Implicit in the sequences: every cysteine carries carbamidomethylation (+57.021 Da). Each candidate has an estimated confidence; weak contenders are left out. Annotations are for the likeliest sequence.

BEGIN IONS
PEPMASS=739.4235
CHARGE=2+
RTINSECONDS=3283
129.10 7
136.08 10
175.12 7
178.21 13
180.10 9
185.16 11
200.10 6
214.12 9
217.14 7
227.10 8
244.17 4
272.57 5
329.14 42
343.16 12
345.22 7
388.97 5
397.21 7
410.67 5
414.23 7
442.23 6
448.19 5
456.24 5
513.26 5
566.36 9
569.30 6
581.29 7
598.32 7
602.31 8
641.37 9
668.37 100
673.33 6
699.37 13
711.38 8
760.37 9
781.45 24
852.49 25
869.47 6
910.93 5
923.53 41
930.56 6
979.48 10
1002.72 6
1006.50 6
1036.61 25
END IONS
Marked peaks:
- 214.12: b2+
- 227.10: int(PE)
- 329.14: b3+
- 343.16: int(NDI)
- 414.23: a4+
- 442.23: b4+
- 456.24: int(NDIL)
- 668.37: y6+
- 781.45: y7+
- 852.49: y8+
- 923.53: y9+
- 1036.61: y10+
Proposed peptides:
* VNDILAALPAPERV: 0.99
Elemental formula: C66H112N18O20
Monoisotopic mass: 1476.8300 Da
Explained intensity: 57%
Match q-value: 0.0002
Neutral mass: 1476.832 Da
Order taken from the database: V1-N2, P9-V14

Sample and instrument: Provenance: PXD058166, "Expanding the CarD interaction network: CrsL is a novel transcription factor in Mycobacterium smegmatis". The sample is from Mycolicibacterium smegmatis. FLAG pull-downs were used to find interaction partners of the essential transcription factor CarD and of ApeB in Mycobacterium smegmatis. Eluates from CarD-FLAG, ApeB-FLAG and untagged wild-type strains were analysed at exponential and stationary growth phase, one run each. Conditions of this sample: material: cells; genotype: ApeB-FLAG; treatment: anhydrotetracycline induction; dose: 10 ng/mL anhydrotetracycline; time: stationary phase (24 h); medium: Middlebrook 7H9 with 0.2% glycerol and 0.05% Tween 80; extract: anti-FLAG immunoprecipitation eluate. Proteolysis was carried out with trypsin. MS instrument: Orbitrap Fusion Lumos | fragmentation: HCD.